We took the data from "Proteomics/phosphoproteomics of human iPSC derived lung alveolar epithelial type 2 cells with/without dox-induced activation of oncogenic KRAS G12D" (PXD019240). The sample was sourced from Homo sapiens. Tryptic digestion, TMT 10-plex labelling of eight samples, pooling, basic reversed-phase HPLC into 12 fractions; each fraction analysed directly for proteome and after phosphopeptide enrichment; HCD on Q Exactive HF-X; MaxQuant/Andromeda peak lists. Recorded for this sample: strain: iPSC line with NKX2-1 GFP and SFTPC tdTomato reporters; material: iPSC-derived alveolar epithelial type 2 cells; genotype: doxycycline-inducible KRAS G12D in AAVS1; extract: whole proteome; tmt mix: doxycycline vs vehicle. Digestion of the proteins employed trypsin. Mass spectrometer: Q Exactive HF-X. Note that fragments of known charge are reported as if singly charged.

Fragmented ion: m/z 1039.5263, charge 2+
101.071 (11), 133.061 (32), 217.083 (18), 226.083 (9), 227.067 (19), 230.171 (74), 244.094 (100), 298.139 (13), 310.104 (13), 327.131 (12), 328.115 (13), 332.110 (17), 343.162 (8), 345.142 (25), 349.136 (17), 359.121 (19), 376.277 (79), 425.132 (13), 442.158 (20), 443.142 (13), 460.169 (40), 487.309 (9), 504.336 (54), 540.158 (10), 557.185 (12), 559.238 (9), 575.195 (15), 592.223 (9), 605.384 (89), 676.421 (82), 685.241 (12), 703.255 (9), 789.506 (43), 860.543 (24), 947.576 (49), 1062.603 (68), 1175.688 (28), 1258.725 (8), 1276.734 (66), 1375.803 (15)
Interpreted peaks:
376.28 y1
504.34 y2
605.38 y3
676.42 y4
789.51 y5
860.54 y6
947.58 y7
1062.60 y8
1175.69 y9
1276.73 y10
1375.80 y11
244.09 b2
345.14 b3
460.17 b4
575.20 b5
703.26 b6
487.31 y2-NH3
1258.73 y10-H2O
226.08 b2-H2O
227.07 b2-NH3
327.13 b3-H2O
328.12 b3-NH3
442.16 b4-H2O
443.14 b4-NH3
557.19 b5-H2O
685.24 b6-H2O
217.08 internal TD
332.11 internal TDD
343.16 internal DQV
359.12 internal DDQ
101.07 immonium Q
230.17 whole tag
Peptide call: DQTDDQVTIDSALATQK(tmt)
Match confidence: 0.99
Elemental formula: C83[13C]4H145N22[15N]O35; Calculated monoisotopic mass: 2077.0378 Da; Precursor mass error: +0.1 ppm; Share of listed intensity explained: 90%; Bond coverage: 15 of 16; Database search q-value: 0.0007; From protein: Isocitrate dehydrogenase [NADP], mitochondrial (IDH2, P48735); Protein positions: 90-106; Measured neutral mass: 2077.038 Da; Order taken from the database: D1-Q2